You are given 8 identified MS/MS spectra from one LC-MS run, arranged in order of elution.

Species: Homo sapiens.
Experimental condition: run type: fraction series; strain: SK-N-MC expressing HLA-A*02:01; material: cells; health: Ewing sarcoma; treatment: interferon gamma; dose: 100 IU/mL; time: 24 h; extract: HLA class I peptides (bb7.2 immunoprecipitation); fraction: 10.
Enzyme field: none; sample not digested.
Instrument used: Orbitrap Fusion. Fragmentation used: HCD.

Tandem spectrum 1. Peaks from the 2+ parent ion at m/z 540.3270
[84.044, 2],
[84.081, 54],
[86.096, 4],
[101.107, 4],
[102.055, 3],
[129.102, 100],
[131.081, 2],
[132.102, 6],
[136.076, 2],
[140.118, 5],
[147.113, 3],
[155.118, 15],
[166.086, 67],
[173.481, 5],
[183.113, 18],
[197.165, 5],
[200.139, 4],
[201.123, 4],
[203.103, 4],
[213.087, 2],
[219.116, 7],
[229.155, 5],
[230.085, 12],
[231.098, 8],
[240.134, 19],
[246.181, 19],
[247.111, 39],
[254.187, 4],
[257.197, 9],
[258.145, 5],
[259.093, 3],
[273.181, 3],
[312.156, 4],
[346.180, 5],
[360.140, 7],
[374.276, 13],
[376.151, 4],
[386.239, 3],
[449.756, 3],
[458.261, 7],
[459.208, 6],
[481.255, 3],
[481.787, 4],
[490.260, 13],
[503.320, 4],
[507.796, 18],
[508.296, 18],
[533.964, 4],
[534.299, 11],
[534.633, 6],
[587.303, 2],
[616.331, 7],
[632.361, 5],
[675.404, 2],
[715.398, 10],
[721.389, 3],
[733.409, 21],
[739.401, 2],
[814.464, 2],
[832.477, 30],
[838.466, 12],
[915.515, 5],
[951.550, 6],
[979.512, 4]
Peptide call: KIYTEAKKV
Estimated probability: 0.90
Protein's organism: Homo sapiens | Observed mass: 1078.639 Da
Peak annotations: 84.081 (K-NH3 immonium), 246.181 (y2), 374.276 (y3), 838.466 (y7), 951.550 (y8), 229.155 (y2-NH3), 86.096 (L/I immonium), 481.787 (b8^2+), 101.107 (a1), 102.055 (E immonium), 675.404 (y6), 136.076 (Y immonium), 84.044 (E-H2O immonium)
Likely also present: VM(+15.99)VTEEKKV (2+, m/z 539.79): 247.111 (b2), 346.180 (b3), 503.320 (y4), 632.361 (y5), 733.409 (y6), 832.477 (y7), 979.512 (y8)

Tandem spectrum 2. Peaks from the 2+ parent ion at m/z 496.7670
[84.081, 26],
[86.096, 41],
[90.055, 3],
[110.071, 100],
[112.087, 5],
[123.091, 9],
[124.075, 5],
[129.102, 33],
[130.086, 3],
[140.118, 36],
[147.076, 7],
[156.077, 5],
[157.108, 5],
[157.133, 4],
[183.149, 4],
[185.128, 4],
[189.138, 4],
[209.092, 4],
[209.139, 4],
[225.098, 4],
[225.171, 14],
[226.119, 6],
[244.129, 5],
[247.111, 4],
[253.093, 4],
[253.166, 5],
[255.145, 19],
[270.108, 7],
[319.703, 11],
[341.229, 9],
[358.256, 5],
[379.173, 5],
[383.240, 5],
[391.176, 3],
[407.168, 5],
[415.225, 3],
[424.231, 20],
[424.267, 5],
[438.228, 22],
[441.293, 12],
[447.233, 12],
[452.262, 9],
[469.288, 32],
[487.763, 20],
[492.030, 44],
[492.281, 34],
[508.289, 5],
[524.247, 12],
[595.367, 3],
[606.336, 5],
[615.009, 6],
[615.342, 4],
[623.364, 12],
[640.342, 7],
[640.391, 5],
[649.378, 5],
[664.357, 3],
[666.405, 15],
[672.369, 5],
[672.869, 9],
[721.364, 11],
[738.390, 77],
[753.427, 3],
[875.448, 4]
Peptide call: RIAQPGDHV
Estimated probability: 0.99
Protein's organism: Homo sapiens | Observed mass: 991.519 Da
Peak annotations: 110.071 (H immonium), 738.390 (b7), 86.096 (L/I immonium), 469.288 (b4), 438.228 (b8^2+), 487.763 (prec-H2O^2+), 255.145 (y2), 524.247 (y5), 441.293 (a4), 623.364 (b6), 721.364 (b7-NH3), 341.229 (b3), 452.262 (b4-NH3), 270.108 (internal PGD), 226.119 (internal QP), 407.168 (internal PGDH), 253.166 (b2-NH3), 606.336 (b6-NH3), 112.087 (R-NH3 immonium), 253.093 (internal DH), 225.098 (internal DH-CO), 875.448 (b8), 185.128 (internal IA), 157.133 (internal IA-CO), 595.367 (a6)

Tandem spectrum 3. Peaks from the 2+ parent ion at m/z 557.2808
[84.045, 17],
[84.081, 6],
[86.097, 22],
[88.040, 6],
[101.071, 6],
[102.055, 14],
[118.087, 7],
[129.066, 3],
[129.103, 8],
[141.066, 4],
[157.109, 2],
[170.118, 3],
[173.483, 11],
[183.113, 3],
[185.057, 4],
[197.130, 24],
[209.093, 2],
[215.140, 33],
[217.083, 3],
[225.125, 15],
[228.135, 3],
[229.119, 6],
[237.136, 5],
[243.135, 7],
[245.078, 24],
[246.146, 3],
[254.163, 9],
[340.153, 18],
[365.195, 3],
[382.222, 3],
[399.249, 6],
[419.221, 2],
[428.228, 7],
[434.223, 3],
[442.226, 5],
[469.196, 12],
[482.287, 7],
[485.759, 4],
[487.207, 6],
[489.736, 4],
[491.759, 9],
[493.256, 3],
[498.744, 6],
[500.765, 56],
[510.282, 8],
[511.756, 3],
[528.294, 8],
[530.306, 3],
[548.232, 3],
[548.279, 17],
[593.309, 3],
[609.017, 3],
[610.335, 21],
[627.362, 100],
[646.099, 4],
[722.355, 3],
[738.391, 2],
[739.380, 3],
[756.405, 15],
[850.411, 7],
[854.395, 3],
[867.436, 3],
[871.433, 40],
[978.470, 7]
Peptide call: ELDEPRQQV
Estimated probability: 0.99
Protein's organism: Homo sapiens | Observed mass: 1112.547 Da
Peak annotations: 627.362 (y5), 871.433 (y7), 215.140 (a2), 245.078 (internal DE), 86.097 (L/I immonium), 610.335 (y5-NH3), 340.153 (b3-H2O), 84.045 (E-H2O immonium), 548.279 (prec-H2O^2+), 756.405 (y6), 225.125 (b2-H2O), 102.055 (a1), 469.196 (b4-H2O), 254.163 (internal PR), 510.282 (internal PRQQ), 850.411 (b7-H2O), 243.135 (b2), 978.470 (b8-H2O), 118.087 (y1), 229.119 (y2-NH3), 88.040 (D immonium), 101.071 (Q immonium), 487.207 (b4), 498.744 (b8^2+), 489.736 (b8-H2O^2+), 228.135 (y2-H2O), 722.355 (b6-H2O), 530.306 (y4), 739.380 (y6-NH3), 246.146 (y2), 382.222 (internal PRQ), 217.083 (internal DE-CO), 738.391 (y6-H2O)

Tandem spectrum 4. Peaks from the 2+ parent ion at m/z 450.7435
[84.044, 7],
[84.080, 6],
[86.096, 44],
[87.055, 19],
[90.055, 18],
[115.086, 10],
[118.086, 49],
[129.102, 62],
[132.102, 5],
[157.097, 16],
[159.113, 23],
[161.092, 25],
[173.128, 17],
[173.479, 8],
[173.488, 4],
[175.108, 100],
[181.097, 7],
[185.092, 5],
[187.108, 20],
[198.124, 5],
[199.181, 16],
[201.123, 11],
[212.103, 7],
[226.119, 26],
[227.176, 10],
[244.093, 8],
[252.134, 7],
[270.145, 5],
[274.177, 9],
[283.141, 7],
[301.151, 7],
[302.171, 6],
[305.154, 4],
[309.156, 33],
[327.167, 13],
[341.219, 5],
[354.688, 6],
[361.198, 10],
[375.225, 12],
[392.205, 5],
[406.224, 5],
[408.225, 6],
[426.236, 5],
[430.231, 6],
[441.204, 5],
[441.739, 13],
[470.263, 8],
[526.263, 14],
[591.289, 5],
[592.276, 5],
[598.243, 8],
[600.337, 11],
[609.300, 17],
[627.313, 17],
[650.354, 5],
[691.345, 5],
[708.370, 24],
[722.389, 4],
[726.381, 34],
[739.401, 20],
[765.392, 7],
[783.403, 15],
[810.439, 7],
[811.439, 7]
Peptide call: VSNPQTVGV
Estimated probability: 0.99
Protein's organism: Homo sapiens | Observed mass: 899.472 Da
Peak annotations: 175.108 (y2), 118.086 (y1), 726.381 (b7), 309.156 (internal PQT-H2O), 226.119 (internal PQ), 708.370 (b7-H2O), 159.113 (a2), 187.108 (b2), 87.055 (N immonium), 627.313 (b6), 609.300 (b6-H2O), 173.128 (internal TV-CO), 157.097 (y2-H2O), 783.403 (b8), 526.263 (b5), 327.167 (internal PQT), 441.739 (prec-H2O^2+), 375.225 (y4), 600.337 (y6), 201.123 (internal TV), 274.177 (y3), 84.044 (Q-NH3 immonium), 283.141 (b3-H2O), 212.103 (internal NP), 301.151 (b3), 765.392 (b8-H2O), 426.236 (internal PQTV), 198.124 (internal PQ-CO)

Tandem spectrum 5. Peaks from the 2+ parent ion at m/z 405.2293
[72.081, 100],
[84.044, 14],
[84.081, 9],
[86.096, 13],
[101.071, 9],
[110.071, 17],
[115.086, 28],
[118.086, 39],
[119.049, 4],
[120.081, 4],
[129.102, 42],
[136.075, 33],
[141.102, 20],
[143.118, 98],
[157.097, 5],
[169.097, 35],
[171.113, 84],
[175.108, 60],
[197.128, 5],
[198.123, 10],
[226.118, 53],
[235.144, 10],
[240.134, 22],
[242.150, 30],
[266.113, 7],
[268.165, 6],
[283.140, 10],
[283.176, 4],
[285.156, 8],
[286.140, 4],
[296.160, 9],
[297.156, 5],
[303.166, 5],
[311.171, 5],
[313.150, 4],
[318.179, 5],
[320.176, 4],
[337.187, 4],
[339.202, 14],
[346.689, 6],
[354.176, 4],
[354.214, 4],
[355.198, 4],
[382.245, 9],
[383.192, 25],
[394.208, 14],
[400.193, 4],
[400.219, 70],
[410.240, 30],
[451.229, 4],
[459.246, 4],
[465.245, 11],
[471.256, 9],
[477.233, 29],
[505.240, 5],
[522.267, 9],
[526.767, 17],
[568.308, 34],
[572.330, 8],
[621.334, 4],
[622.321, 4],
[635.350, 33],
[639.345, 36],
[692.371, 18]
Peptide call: AVAPAPQGV
Estimated probability: 0.99
Protein's organism: Homo sapiens | Observed mass: 808.444 Da
Peak annotations: 72.081 (V immonium), 143.118 (a2), 171.113 (b2), 400.219 (y4), 175.108 (y2), 226.118 (internal PQ), 118.086 (y1), 639.345 (y7), 169.097 (internal AP), 568.308 (y6), 635.350 (b7), 410.240 (b5), 242.150 (b3), 383.192 (y4-NH3), 240.134 (internal APA), 141.102 (internal AP-CO), 692.371 (b8), 339.202 (b4), 394.208 (internal PAPQ), 84.044 (Q-NH3 immonium), 283.140 (internal PQG), 198.123 (internal PQ-CO), 471.256 (y5), 101.071 (Q immonium), 382.245 (a5), 285.156 (y3-H2O), 268.165 (internal VAP), 157.097 (y2-H2O), 297.156 (internal APQ), 303.166 (y3), 286.140 (y3-NH3), 451.229 (internal PAPQG), 354.176 (internal APQG), 337.187 (internal APAP), 622.321 (y7-NH3)

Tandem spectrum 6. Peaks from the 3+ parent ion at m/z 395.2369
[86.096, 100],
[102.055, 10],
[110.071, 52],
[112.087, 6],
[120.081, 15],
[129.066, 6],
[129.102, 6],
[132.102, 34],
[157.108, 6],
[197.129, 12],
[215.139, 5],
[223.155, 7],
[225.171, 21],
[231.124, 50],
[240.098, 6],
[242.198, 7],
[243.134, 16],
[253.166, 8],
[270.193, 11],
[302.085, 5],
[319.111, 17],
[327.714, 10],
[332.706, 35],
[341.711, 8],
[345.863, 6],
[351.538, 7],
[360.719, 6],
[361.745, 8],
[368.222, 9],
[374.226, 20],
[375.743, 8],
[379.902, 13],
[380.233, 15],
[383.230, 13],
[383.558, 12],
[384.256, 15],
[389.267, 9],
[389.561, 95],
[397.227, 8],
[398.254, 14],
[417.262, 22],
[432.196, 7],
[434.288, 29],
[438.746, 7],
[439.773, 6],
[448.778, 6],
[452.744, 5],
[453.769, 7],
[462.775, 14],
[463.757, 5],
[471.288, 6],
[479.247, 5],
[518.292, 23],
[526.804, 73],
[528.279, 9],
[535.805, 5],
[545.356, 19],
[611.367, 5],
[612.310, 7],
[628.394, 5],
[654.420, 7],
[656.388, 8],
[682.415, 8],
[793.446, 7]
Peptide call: RLFKHIEQL
Estimated probability: 0.99
Protein's organism: Homo sapiens | Observed mass: 1182.689 Da
Peak annotations: 86.096 (L/I immonium), 389.561 (prec-NH3^3+), 526.804 (b8^2+), 110.071 (H immonium), 332.706 (b5-H2O^2+), 132.102 (y1), 518.292 (b8-NH3^2+), 417.262 (b3), 545.356 (b4), 243.134 (y2-NH3), 120.081 (F immonium), 462.775 (b7^2+), 398.254 (b6^2+), 270.193 (b2), 102.055 (E immonium), 389.267 (a3), 341.711 (b5^2+), 682.415 (b5), 253.166 (b2-NH3), 453.769 (b7-H2O^2+), 654.420 (a5), 242.198 (a2), 112.087 (R-NH3 immonium)

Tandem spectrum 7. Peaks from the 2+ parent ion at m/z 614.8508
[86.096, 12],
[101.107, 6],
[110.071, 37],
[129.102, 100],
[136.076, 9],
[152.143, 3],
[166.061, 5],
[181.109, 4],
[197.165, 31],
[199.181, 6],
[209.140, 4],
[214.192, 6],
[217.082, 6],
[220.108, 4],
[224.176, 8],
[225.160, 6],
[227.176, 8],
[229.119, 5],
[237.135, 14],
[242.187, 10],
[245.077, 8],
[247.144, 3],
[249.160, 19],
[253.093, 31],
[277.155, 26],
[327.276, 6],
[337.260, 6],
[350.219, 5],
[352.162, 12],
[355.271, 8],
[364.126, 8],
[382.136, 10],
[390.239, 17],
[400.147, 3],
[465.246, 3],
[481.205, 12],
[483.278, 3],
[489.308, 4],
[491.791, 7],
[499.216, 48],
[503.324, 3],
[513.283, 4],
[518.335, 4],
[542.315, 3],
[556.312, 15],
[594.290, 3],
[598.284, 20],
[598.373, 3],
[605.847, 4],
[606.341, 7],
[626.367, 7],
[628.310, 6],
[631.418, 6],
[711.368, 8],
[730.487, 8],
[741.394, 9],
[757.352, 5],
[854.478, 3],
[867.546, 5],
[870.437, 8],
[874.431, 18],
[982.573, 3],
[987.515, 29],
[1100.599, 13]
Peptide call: KIIYIVHDEV
Estimated probability: 0.99
Protein's organism: Homo sapiens | Observed mass: 1227.687 Da
Peak annotations: 499.216 (y4), 110.071 (H immonium), 253.093 (internal HD), 987.515 (y8), 277.155 (internal IY), 598.284 (y5), 249.160 (internal IY-CO), 874.431 (y7), 390.239 (internal IIY), 556.312 (b9^2+), 237.135 (internal VH), 1100.599 (y9), 86.096 (L/I immonium), 352.162 (internal VHD), 481.205 (y4-H2O), 242.187 (b2), 382.136 (internal HDE), 136.076 (Y immonium), 227.176 (internal II), 711.368 (y6), 730.487 (b6), 245.077 (internal DE), 355.271 (b3), 224.176 (b2-H2O), 364.126 (internal HDE-H2O), 491.791 (b8^2+), 606.341 (prec-NH3^2+), 631.418 (b5), 225.160 (b2-NH3), 214.192 (a2), 337.260 (b3-H2O), 101.107 (a1), 217.082 (internal DE-CO), 199.181 (internal II-CO), 327.276 (a3), 867.546 (b7), 350.219 (internal IVH), 229.119 (y2-H2O), 518.335 (b4), 605.847 (prec-H2O^2+), 513.283 (internal YIVH), 209.140 (internal VH-CO), 489.308 (internal IYIV), 465.246 (internal IVHD), 982.573 (b8), 503.324 (internal IIYI), 483.278 (b8-NH3^2+)

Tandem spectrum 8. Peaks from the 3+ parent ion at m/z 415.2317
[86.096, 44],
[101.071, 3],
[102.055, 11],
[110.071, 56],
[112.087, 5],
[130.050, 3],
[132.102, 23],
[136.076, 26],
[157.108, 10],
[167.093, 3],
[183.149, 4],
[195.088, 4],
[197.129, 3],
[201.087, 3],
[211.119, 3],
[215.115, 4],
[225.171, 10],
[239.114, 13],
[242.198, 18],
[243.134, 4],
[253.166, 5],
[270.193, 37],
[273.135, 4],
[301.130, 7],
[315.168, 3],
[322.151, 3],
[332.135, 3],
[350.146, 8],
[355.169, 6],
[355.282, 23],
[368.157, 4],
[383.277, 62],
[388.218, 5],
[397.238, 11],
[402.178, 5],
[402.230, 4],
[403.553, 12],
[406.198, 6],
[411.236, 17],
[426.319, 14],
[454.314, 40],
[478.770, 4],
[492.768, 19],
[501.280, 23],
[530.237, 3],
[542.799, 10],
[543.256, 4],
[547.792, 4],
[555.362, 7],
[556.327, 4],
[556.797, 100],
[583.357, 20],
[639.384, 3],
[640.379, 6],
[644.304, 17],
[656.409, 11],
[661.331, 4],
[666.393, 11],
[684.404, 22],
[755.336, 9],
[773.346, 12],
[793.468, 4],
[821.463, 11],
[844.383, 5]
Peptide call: RLLAETHYQL
Estimated probability: 0.99
Protein's organism: Homo sapiens | Observed mass: 1242.673 Da
Peak annotations: 556.797 (b9^2+), 383.277 (b3), 110.071 (H immonium), 86.096 (L/I immonium), 454.314 (b4), 270.193 (b2), 136.076 (Y immonium), 355.282 (a3), 132.102 (y1), 684.404 (b6), 583.357 (b5), 492.768 (b8^2+), 242.198 (a2), 411.236 (b7^2+), 644.304 (y5-NH3), 426.319 (a4), 239.114 (internal TH), 773.346 (y6-NH3), 656.409 (a6), 821.463 (b7), 102.055 (E immonium), 666.393 (b6-H2O), 350.146 (internal ETH-H2O), 301.130 (internal HY), 555.362 (a5), 406.198 (y3-NH3), 253.166 (b2-NH3), 402.178 (internal THY), 112.087 (R-NH3 immonium), 844.383 (y7-NH3), 547.792 (b9-H2O^2+), 368.157 (internal ETH), 402.230 (b7-H2O^2+), 243.134 (y2-NH3), 661.331 (y5), 273.135 (internal HY-CO), 793.468 (a7), 543.256 (y4-NH3), 201.087 (internal AE), 530.237 (internal THYQ), 211.119 (internal TH-CO), 101.071 (Q immonium)